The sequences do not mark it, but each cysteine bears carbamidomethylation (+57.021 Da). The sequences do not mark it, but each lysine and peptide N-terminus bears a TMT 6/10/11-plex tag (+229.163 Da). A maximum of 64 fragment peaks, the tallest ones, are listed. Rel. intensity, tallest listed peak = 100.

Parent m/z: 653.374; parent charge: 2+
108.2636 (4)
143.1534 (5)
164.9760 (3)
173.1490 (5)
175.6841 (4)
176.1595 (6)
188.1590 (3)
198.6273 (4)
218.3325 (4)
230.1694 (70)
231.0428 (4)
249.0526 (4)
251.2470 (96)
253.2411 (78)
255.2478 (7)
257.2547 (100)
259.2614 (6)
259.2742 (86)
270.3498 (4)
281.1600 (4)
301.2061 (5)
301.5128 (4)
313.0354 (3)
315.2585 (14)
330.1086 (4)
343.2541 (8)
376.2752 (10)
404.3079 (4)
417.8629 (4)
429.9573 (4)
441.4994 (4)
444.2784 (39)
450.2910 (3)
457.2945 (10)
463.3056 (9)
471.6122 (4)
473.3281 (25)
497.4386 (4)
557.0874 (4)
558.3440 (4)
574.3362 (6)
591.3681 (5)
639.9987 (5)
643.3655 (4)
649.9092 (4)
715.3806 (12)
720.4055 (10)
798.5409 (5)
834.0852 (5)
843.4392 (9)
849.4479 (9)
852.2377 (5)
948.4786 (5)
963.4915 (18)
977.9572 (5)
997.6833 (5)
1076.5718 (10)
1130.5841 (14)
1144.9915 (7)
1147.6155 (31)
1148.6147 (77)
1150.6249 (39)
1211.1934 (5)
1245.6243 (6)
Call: LNEEQSK
Chance of being right: 90%
Molecular formula: C50[13C]8H98N12[15N]2O19; Calculated monoisotopic mass: 1304.7342 Da; Backbone bonds with an ion: 6 of 6; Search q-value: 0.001; Observed mass: 1304.733 Da; Order not shown by the fragments: none
Peak identities:
- 230.1694: tag ion
- 963.4915: y6
- 315.2585: a1
- 715.3806: b4
- 376.2752: y1
- 457.2945: b2
- 720.4055: y4
- 843.4392: b5
- 849.4479: y5
- 463.3056: y2
- 343.2541: b1
- 574.3362: y3-NH3
- 591.3681: y3
- 558.3440: a3

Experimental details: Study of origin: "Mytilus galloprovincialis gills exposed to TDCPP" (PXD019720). Biological source: Mytilus galloprovincialis. Sample conditions: run type: fraction series; material: gills; mixed conditions: control, solvent control (acetone) and TDCPP 10 µg/L at 7 and 28 days; extract: high pH reversed-phase peptide fraction; fraction: fraction 3. Proteins were proteolysed with trypsin. MS instrument: LTQ Orbitrap Elite.